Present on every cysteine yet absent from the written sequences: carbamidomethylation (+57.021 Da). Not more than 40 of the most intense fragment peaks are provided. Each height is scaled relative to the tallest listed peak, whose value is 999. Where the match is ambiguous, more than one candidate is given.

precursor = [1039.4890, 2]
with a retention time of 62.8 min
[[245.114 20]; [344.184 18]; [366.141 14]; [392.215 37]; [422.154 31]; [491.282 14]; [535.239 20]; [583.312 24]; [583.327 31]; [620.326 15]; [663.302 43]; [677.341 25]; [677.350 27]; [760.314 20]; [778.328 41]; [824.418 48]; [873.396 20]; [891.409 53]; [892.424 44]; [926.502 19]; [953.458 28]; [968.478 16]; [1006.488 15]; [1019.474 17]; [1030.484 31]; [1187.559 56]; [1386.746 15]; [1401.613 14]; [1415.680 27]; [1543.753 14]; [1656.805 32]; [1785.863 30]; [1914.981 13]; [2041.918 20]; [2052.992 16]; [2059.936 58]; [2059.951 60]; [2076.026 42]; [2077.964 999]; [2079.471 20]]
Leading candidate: EYELQDLFSEFGEVSSAK (prob. 0.99)
PTMs: none
Mass error: +5.1 ppm
Cleavages seen: 12 of 17
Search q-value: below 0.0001
Source protein: RNA-binding protein (D1631_10345, A0A3M7TI25)
Location: 14-31
Residues the ladder does not order: E1-Y2, F8-S9, S15-K18
Explained peaks: {"392.215": "y4", "491.282": "y5", "620.326": "y6", "677.350": "y7", "824.418": "y8", "953.458": "y9", "1187.559": "y11", "1415.680": "y13", "1543.753": "y14", "1656.805": "y15", "1785.863": "y16", "422.154": "b3", "535.239": "b4", "663.302": "b5", "778.328": "b6", "891.409": "b7", "1401.613": "b11", "760.314": "b6-H2O", "873.396": "b7-H2O", "1030.484": "precursor-H2O++", "2077.964": "precursor"}

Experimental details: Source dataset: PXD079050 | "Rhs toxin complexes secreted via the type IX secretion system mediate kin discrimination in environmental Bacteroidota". Taxon: Chryseobacterium nematophagum. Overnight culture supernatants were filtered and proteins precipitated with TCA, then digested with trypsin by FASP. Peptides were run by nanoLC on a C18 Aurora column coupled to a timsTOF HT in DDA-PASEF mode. The protease used was trypsin. Acquired on timsTOF HT.